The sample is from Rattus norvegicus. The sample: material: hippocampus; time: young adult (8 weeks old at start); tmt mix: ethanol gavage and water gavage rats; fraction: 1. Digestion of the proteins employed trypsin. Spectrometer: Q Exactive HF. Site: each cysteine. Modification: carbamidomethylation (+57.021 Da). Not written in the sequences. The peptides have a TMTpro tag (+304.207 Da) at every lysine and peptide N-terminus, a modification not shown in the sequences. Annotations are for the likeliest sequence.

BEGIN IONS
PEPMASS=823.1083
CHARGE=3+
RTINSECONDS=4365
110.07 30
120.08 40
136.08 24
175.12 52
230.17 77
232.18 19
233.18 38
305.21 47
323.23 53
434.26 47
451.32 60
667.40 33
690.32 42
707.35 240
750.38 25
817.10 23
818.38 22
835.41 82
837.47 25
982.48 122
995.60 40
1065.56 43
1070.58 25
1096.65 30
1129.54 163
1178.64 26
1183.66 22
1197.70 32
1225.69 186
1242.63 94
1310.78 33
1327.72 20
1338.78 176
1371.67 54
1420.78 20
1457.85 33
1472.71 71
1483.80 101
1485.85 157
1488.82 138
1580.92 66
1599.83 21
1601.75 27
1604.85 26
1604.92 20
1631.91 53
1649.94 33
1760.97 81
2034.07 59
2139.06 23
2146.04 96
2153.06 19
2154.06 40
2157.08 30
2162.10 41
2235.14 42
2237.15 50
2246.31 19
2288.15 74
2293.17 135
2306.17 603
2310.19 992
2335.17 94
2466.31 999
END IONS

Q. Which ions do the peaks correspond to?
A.
m/z 120.08: imm. F
m/z 136.08: imm. Y
m/z 175.12: y1
m/z 305.21: intact tag
m/z 434.26: b1
m/z 690.32: y6-17
m/z 707.35: y6
m/z 817.10: precursor-18^3+
m/z 818.38: y7-17
m/z 835.41: y7
m/z 982.48: y8
m/z 995.60: b3
m/z 1096.65: b4
m/z 1129.54: y9
m/z 1197.70: a5
m/z 1225.69: b5
m/z 1242.63: y10
m/z 1310.78: a6
m/z 1338.78: b6
m/z 1371.67: y11
m/z 1457.85: a7
m/z 1472.71: y12
m/z 1485.85: b7
m/z 1601.75: y13
m/z 1760.97: b9
m/z 2034.07: y14

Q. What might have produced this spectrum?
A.
1. EKETEIFFQPSQGYR (very high)

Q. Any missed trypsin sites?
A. 1, on the C-terminal side of K2.

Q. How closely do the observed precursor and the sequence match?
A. m/z (calc) = 823.1086; error = -0.4 ppm.